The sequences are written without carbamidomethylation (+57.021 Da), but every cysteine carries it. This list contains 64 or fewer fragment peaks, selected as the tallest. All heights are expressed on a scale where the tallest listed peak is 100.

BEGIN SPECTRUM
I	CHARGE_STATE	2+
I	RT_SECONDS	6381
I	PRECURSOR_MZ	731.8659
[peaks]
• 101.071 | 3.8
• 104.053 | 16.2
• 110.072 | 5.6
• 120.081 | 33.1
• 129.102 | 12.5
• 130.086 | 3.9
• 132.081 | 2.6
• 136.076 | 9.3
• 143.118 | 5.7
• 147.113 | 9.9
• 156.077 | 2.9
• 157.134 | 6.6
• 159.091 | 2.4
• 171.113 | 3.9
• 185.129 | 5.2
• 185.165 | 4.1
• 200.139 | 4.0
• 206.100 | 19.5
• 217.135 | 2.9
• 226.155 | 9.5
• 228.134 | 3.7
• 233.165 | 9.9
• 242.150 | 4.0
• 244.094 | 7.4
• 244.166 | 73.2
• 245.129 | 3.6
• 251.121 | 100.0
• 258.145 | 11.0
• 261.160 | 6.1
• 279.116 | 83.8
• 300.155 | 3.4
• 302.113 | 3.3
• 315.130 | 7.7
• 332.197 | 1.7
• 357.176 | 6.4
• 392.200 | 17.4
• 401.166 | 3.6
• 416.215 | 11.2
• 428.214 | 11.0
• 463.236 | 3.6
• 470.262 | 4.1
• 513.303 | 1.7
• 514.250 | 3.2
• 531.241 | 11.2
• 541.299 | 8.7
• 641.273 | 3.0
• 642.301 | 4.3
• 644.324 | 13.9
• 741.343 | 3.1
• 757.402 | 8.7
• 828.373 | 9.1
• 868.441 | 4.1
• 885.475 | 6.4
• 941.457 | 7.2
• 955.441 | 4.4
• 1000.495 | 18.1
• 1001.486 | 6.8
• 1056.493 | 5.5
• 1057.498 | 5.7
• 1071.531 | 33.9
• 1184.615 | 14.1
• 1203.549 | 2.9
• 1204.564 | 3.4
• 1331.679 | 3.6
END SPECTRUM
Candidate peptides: {"MFIADQLLDGDPK": "secure"}
Calculated monoisotopic mass: 1461.7174 Da; Precursor error: -0.1 ppm; Matched intensity: 79%; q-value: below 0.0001; Neutral mass: 1461.717 Da
Peaks accounted for:
101.071 immonium Q
104.053 immonium M
120.081 immonium F
129.102 y1-H2O+
130.086 y1-NH3+
147.113 y1+
157.134 IA-CO internal
185.129 IA internal
226.155 y2-H2O+
233.165 FI-CO internal
242.150 QL internal
244.094 DQ internal
244.166 y2+
251.121 a2+
261.160 FI internal
279.116 b2+
300.155 IAD internal
315.130 ADQ internal
332.197 FIA internal
357.176 DQL internal
392.200 b3+
401.166 LDGD internal
416.215 y4+
428.214 IADQ internal
463.236 b4+
470.262 DQLL internal
531.241 y5+
644.324 y6+
757.402 y7+
868.441 y8-NH3+
885.475 y8+
1000.495 y9+
1071.531 y10+
1184.615 y11+
1331.679 y12+

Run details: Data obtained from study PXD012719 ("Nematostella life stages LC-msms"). Material from Nematostella vectensis was analysed. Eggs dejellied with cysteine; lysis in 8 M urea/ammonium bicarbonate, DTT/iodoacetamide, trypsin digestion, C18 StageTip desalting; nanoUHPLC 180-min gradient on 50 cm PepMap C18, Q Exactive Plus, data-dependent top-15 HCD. Protease: trypsin. The experiment used HCD for fragmentation.